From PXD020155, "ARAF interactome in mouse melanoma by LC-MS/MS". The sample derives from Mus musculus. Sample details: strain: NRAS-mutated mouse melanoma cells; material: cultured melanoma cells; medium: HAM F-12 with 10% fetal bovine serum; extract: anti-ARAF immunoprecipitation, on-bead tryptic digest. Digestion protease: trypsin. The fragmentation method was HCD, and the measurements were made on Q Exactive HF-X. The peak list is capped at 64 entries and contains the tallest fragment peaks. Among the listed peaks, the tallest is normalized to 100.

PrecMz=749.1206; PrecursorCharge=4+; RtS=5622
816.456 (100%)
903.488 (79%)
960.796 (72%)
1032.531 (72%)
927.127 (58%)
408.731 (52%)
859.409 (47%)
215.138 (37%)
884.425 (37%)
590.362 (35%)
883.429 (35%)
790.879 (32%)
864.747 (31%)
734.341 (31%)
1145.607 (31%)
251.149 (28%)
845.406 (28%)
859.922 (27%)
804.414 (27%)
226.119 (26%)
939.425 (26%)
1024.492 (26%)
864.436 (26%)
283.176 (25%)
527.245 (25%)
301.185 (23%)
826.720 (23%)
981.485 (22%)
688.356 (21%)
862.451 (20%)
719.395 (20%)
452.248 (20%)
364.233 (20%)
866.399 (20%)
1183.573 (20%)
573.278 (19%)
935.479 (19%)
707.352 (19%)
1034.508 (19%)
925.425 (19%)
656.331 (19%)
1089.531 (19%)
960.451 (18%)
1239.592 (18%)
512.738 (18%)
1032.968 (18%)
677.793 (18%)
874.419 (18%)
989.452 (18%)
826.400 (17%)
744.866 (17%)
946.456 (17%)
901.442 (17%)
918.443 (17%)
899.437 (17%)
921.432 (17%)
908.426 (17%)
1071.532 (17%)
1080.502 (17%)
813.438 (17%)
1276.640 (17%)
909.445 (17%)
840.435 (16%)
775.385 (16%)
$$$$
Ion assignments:
590.362	y5
719.395	y6 +E
816.456	y7 +P
408.731	y7(2+)
903.488	y8 +S
452.248	y8(2+)
1032.531	y9 +E
1145.607	y10 +L
1276.640	y11 +M
707.352	y12(2+) +H
1239.592	y21(2+)
826.720	y21(3+)
864.436	y22(3+) +L
927.127	y24(3+) +GM
960.796	y25(3+) +T
215.138	b2 +IT
859.409	b15(2+)
981.485	b17(2+) +ML
1080.502	b19-H2O(2+)
744.866	precursor-NH3(4+)
251.149	internal-LH
364.233	internal-LLH
Call: ITGMLLEIDNSELLHMLESPESLRSK, carrying a calcium ion in place of two protons (+37.947 Da) at an undetermined site - weak